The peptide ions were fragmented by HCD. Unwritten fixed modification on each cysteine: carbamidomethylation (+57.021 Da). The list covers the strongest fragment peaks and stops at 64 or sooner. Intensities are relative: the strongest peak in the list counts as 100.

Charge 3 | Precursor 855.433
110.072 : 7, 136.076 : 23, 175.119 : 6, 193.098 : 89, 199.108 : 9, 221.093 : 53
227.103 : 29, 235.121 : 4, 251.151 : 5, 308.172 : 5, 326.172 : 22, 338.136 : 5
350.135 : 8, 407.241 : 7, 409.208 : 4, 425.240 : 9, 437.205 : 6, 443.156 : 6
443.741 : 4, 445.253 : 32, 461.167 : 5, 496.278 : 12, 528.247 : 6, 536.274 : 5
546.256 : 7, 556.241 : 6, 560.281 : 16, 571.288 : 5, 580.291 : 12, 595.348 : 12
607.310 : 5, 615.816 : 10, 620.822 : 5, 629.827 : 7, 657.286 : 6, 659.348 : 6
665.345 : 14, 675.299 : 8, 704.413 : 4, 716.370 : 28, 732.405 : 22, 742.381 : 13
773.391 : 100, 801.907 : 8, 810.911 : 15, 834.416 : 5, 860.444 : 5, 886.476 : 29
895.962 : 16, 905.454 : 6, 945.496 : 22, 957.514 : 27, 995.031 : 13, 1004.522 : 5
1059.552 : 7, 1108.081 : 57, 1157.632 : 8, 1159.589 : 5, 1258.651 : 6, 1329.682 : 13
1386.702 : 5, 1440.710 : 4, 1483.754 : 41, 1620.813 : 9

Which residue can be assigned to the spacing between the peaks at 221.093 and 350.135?
The step is 129.042; glutamate (E) has residue mass 129.043 and matches it.

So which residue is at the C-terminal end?
Arginine, symbol R.

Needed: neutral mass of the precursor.
The expression (m/z − 1.00728) × 3 evaluates to 2563.277 Da.

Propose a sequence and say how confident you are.
1. GYEPEVVAVHPGGDTVAIGGVDGNVR - 0.99

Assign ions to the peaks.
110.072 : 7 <imm(H)>, 136.076 : 23 <imm(Y)>, 175.119 : 6 <y1>, 193.098 : 89 <a2>, 199.108 : 9 <internal EP-28>, 221.093 : 53 <b2>
227.103 : 29 <internal EP>, 235.121 : 4 <internal HP>, 251.151 : 5 <?>, 308.172 : 5 <internal AVH>, 326.172 : 22 <internal PEV>, 338.136 : 5 <?>
350.135 : 8 <b3>, 407.241 : 7 <internal VAVH>, 409.208 : 4 <?>, 425.240 : 9 <internal PEVV>, 437.205 : 6 <?>, 443.156 : 6 <?>
443.741 : 4 <y9^2>, 445.253 : 32 <y4>, 461.167 : 5 <?>, 496.278 : 12 <internal PEVVA>, 528.247 : 6 <?>, 536.274 : 5 <?>
546.256 : 7 <?>, 556.241 : 6 <?>, 560.281 : 16 <y5>, 571.288 : 5 <?>, 580.291 : 12 <?>, 595.348 : 12 <internal PEVVAV>
607.310 : 5 <?>, 615.816 : 10 <?>, 620.822 : 5 <?>, 629.827 : 7 <?>, 657.286 : 6 <b6-18>, 659.348 : 6 <y6>
665.345 : 14 <y14^2>, 675.299 : 8 <b6>, 704.413 : 4 <?>, 716.370 : 28 <y7>, 732.405 : 22 <?>, 742.381 : 13 <y16^2>
773.391 : 100 <y8>, 801.907 : 8 <y17-18^2>, 810.911 : 15 <y17^2>, 834.416 : 5 <?>, 860.444 : 5 <y18^2>, 886.476 : 29 <y9>
895.962 : 16 <y19^2>, 905.454 : 6 <?>, 945.496 : 22 <y20^2>, 957.514 : 27 <y10>, 995.031 : 13 <y21^2>, 1004.522 : 5 <?>
1059.552 : 7 <y22^2>, 1108.081 : 57 <y23^2>, 1157.632 : 8 <y12>, 1159.589 : 5 <?>, 1258.651 : 6 <?>, 1329.682 : 13 <y14>
1386.702 : 5 <y15>, 1440.710 : 4 <?>, 1483.754 : 41 <y16>, 1620.813 : 9 <y17>